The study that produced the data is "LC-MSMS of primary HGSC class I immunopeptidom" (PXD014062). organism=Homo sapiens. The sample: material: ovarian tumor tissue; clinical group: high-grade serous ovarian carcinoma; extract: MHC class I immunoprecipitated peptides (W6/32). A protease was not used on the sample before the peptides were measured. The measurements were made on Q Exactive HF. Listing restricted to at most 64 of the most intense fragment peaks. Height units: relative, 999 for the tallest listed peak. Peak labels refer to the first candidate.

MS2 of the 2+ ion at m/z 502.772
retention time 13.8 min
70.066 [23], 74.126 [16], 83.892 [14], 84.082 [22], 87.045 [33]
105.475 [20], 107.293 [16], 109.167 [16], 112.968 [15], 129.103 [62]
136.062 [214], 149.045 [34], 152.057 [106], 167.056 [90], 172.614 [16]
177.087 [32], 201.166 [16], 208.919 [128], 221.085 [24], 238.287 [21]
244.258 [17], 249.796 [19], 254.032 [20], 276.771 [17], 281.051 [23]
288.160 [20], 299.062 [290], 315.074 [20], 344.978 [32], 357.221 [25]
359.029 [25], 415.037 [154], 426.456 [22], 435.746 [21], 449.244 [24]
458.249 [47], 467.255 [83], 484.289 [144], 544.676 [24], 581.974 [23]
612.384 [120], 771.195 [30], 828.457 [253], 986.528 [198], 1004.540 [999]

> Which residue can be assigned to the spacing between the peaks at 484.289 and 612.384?
The difference is 128.095, which corresponds to lysine (K), residue mass 128.095.

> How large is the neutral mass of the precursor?
(m/z − 1.00728) × 2 = 1003.529 Da.

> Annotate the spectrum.
177.09: y2 +SA | 484.29: b4 | 612.38: b5 +K | 357.22: b6++ +T | 828.46: b7 +D | 458.25: b8++ +S | 449.24: b8-H2O++ | 1004.54: p | 84.08: immonium K-NH3

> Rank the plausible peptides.
REVVKTDSA - 98%

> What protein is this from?
Zinc finger protein ZPR1 (ZPR1, O75312), residues 115 to 123.

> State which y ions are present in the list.
y2.

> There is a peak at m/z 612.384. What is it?
The signal at m/z 612.384 is annotated b5: the first 5 residues (REVVK), charge 1+.